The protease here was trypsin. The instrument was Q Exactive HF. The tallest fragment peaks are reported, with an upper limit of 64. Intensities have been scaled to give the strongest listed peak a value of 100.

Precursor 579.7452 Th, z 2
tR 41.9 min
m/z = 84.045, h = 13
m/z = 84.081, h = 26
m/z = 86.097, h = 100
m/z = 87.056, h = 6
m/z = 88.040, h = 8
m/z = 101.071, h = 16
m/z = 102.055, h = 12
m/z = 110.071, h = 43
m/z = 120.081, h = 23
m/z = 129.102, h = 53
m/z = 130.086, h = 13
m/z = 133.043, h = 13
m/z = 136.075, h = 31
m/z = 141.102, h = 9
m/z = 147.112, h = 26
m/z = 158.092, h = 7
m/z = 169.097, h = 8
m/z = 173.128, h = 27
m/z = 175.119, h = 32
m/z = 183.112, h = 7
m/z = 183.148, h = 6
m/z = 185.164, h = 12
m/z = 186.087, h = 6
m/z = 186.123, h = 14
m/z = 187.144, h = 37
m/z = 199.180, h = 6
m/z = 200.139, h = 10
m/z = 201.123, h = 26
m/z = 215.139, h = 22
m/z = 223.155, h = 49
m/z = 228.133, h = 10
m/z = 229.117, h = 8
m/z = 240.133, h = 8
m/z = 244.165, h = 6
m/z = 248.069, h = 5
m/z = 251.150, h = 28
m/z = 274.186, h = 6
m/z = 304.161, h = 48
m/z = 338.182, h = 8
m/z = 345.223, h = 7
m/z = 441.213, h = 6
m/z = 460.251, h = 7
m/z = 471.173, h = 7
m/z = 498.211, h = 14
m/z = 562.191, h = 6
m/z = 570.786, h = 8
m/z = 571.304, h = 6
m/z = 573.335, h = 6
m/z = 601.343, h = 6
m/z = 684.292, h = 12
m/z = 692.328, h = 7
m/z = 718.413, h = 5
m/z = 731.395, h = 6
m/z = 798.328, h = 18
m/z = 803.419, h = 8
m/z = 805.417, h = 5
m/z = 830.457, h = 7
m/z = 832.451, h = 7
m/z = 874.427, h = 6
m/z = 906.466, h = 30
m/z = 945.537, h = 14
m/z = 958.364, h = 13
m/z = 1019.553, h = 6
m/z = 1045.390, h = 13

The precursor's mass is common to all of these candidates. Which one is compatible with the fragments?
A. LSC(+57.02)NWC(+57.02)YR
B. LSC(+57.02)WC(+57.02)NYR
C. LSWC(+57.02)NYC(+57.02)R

A
In terms of matched b and y ions, the counts are 8 for A, 6 for B and 5 for C.

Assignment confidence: 99%
Explained peaks: {"y1": 175.119, "y2": 338.182, "y3": 498.211, "y4": 684.292, "y5": 798.328, "y6": 958.364, "y7": 1045.390, "b2": 201.123, "y1-NH3": 158.092, "y6-NH3^2": 471.173, "b2-H2O": 183.112, "a2": 173.128, "immonium L/I": 86.097, "immonium N": 87.056, "immonium C(cam)": 133.043, "immonium Y": 136.075}